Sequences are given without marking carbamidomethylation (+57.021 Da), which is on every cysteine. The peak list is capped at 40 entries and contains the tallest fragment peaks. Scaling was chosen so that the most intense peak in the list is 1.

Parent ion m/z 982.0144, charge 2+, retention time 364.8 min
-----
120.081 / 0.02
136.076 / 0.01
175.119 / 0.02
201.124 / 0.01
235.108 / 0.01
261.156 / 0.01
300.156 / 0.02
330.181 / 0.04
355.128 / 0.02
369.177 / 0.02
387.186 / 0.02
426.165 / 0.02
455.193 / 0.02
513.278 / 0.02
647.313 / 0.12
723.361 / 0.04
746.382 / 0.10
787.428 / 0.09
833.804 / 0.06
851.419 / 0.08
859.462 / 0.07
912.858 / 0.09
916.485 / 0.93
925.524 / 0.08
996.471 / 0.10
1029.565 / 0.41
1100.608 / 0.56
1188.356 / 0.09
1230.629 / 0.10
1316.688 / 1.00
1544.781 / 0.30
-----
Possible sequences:
1. FSLADLSEAIGLVSQAADR (0.99)
PTMs: none; Monoisotopic mass: 1962.0058 Da; Precursor error: +4.3 ppm; Share of listed intensity explained: 59%; Bond coverage: 9 of 18; Source protein: Putative ARM repeat protein (BN1205_002100, B6KHI3); Protein positions: 501-519; Neutral mass: 1962.014 Da; Order not shown by the fragments: F1-S2, L3-A4, D5-E8, S14-D18
Peak assignments: immonium F = 120.081, y1 = 175.119, SL internal = 201.124, b2 = 235.108, LAD internal = 300.156, b3-H2O = 330.181, SLAD internal = 387.186, y6 = 647.313, y7 = 746.382, y8 = 859.462, y9 = 916.485, y10 = 1029.565, y11 = 1100.608, y15 = 1544.781

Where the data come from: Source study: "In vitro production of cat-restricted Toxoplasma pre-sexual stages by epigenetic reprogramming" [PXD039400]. The study covers Homo sapiens and Toxoplasma gondii RH. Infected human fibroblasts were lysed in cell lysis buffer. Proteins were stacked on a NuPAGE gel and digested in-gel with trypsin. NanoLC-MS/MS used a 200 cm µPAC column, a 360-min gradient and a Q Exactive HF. Sample conditions: strain: RH AP2XII-1 mAID / AP2XI-2 mAID; material: infected human foreskin fibroblast cells; genotype: AP2XII-1 and AP2XI-2 conditional double knockdown (auxin-inducible degron); treatment: indole-3-acetic acid (AP2 depletion); time: 48 h; medium: DMEM with 10% fetal bovine serum. Proteins were digested with trypsin. Data acquired on Q Exactive HF.